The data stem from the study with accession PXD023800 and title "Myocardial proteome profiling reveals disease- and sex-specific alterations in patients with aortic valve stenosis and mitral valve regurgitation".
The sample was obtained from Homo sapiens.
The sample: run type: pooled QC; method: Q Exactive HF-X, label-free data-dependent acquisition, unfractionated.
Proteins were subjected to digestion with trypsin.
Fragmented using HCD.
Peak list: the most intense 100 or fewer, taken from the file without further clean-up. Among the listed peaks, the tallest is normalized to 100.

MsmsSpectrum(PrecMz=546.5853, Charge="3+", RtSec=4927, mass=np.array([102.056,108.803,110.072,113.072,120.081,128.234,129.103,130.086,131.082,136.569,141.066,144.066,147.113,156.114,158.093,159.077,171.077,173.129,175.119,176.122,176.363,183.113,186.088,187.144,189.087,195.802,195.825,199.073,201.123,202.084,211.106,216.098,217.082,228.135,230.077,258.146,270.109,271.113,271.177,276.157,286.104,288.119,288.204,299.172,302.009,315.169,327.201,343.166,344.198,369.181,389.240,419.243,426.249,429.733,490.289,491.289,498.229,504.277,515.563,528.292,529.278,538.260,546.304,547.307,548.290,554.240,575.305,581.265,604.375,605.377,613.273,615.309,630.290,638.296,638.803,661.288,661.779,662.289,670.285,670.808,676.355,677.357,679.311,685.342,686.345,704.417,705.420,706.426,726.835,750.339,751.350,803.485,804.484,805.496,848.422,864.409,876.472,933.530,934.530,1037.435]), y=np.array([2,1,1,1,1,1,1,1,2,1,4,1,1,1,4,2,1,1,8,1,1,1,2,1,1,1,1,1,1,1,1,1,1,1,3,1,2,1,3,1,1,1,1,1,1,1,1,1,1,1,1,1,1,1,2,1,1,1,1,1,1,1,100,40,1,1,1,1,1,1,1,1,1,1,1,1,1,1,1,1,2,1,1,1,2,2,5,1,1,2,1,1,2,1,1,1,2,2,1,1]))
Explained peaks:
y1 +R 175.119
y3 +IM 419.243
y4 +E 548.290
y5 +H 685.342
y6 +Y 848.422
y7(2+) +M[+15.9949] 498.229
y9(2+) +TE 613.273
y10(2+) +N 670.285
y11(2+) +I 726.835
b2 +NA 186.088
b3 +I 299.172
y8-NH3(2+) 554.240
y10-CH4SO(2+) 638.296
y10-H2O(2+) 661.288
y10-NH3(2+) 661.779
a2 158.093
a3 271.177
immonium E 102.056
immonium H 110.072
y1+i 176.122
y10-CH4SO(2+)+i 638.803
Candidates, best first:
1. NAINTEM[+15.9949]YHEIMR | confident, 98%
Modifications: oxidation on M7; Backbone bonds with an ion: 9 of 12; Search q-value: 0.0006; Source protein: Enoyl-CoA delta isomerase 2 (ECI2, O75521); Taxon: Homo sapiens; Precursor neutral mass: 1636.734 Da
Probably mixed in: GTEVTITIEK, charge 2, m/z 545.80; its peaks: y1 147.113, b2 159.077, y2 276.157, b3 288.119, y3 389.240, y4 490.289, y6 704.417, y7 803.485